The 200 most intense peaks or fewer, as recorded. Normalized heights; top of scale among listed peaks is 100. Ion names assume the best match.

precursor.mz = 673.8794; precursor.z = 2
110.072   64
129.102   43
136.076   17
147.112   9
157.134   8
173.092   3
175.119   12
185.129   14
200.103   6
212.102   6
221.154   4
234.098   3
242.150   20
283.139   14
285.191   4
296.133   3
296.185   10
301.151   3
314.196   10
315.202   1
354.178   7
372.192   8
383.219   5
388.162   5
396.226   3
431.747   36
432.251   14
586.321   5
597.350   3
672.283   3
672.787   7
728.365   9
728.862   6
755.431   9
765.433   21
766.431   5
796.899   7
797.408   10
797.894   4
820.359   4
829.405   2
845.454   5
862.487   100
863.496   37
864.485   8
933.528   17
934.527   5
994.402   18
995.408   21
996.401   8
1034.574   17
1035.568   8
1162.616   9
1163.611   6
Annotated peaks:
110.07  immonium H
157.13  a2
173.09  int(AT)
175.12  y1
185.13  b2
200.10  int(AGA)
242.15  b3
301.15  int(AGAT)
383.22  y7^2
396.23  b5-H2O
431.75  y8^2
432.25  y8^2 M+1
597.35  y5
765.43  y7
766.43  y7 M+1
845.45  y8-NH3
862.49  y8
863.50  y8 M+1
933.53  y9
934.53  y9 M+1
1034.57  y10
1162.62  y12
1163.61  y12 M+1
Match: LAGATAPPAHVVSR, almost certain, 99%
Calculated mass: 1345.7466 Da | Cleavages seen: 8 of 13 | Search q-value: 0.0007 | Neutral mass: 1345.744 Da

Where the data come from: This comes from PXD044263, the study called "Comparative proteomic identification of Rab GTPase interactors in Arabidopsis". The sample derives from Arabidopsis thaliana. Experimental condition: strain: Col-0; material: roots; treatment: naphthyl acetic acid; dose: 5 µM; time: 3 days after treatment (17 days growth); medium: 0.3x Murashige and Skoog, 1% sucrose, liquid; extract: anti-GFP co-immunoprecipitation of crosslinked microsomes. The digestion used trypsin. Instrument for these spectra: Q Exactive.